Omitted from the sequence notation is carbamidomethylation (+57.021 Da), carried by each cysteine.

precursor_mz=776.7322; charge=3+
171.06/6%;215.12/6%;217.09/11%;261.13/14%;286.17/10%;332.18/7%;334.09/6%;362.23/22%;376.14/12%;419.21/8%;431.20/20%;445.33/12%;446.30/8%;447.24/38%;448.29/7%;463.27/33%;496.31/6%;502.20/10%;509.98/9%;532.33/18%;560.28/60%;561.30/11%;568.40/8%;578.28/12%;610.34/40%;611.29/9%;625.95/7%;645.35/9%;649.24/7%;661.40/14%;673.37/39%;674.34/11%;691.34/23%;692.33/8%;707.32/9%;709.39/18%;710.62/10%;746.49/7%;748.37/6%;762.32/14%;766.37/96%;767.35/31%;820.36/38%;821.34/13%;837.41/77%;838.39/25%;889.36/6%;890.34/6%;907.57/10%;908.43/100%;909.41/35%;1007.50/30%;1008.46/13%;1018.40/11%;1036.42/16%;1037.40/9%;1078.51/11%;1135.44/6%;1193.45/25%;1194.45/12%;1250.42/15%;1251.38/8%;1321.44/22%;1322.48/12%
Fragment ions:
261.13 → y2
362.23 → y3
376.14 → b3
447.24 → b4
448.29 → b4 M+1
463.27 → y4
560.28 → b5
561.30 → b5 M+1
568.40 → b10(2+)
610.34 → y5
611.29 → y5 M+1
625.95 → b11(2+)
645.35 → a6
661.40 → b12(2+)
673.37 → b6
674.34 → b6 M+1
691.34 → y6-H2O
709.39 → y6
748.37 → y7-H2O
766.37 → y7
767.35 → y7 M+1
820.36 → b7
821.34 → b7 M+1
837.41 → y8
838.39 → y8 M+1
889.36 → b8-H2O
907.57 → b8
908.43 → y9
909.41 → y9 M+1
1007.50 → y10
1008.46 → y10 M+1
1018.40 → b9-H2O
1036.42 → b9
1037.40 → b9 M+1
1078.51 → y11
1135.44 → b10
1193.45 → y12
1194.45 → y12 M+1
1250.42 → b11
1251.38 → b11 M+1
Peptide call: LDM[Oxidation]AILFSEVDAVAAGVFTTNK
P(correct): 99%
Modifications: oxidation on M3; Precursor mass error: +1.2 ppm; Intensity explained: 80%; Bond coverage: 18 of 21; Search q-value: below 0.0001; Precursor neutral mass: 2327.175 Da; Residues the ladder does not order: L1-M3, N21-K22

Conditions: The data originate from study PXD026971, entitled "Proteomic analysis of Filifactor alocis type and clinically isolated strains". The sample under study is from Filifactor alocis. The sample: material: cells; medium: fastidious anaerobe agar; time: 3 days; extract: tryptic digest (PreOmics iST). Cleaved with trypsin. Spectra from Orbitrap Fusion, fragmentation method HCD. Low-resolution MS/MS; allow 0.5 m/z on fragment masses.